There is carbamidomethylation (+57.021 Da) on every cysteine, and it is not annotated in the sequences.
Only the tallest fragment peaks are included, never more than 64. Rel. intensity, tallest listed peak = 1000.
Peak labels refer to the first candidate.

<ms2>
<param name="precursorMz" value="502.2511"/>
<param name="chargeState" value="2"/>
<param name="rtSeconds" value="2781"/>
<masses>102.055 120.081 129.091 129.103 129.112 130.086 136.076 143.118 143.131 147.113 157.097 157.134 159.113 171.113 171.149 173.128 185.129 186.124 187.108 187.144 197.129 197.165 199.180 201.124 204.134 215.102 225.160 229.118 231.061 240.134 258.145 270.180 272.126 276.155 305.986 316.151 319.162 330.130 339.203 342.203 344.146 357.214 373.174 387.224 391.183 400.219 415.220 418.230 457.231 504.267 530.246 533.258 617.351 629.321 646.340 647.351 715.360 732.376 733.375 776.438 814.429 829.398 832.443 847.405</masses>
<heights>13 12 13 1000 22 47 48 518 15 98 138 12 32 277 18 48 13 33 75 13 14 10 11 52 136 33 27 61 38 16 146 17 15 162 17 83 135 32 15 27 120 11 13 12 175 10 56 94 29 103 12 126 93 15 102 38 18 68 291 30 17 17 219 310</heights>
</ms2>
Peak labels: y1 = 147.113, y2 = 276.155, y3 = 391.183, y4 = 504.267, y5 = 617.351, y6 = 732.376, y7 = 847.405, b2 = 157.097, b3 = 272.126, y1-NH3 = 130.086, y2-H2O = 258.145, y3-H2O = 373.174, y7-H2O = 829.398, a2 = 129.103, internal VD-CO = 187.108, internal DL-CO = 201.124, internal VD = 215.102, internal DL = 229.118, internal DD = 231.061, internal VDD = 330.130, internal DLI = 342.203, internal DDL = 344.146, internal DDLI = 457.231, Imm-E = 102.055
Top hit: GVDDLIDEK
Confidence in the match: 0.99
Modifications: none
Formula: C42H70N10O18
Mass error: +0.7 ppm
Protein match: Tyrosine--tRNA ligase (tyrS, Q18C40)
Protein positions: 14-22
Residues the ladder does not order: G1-V2

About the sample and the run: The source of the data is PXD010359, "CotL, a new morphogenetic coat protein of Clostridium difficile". The sample was obtained from Clostridioides difficile 630. Conditions of this sample: strain: 630; material: spores; extract: total spore proteins, urea 8 M. Proteins were cut into peptides with trypsin. Fragmentation: HCD; instrument: Q Exactive HF.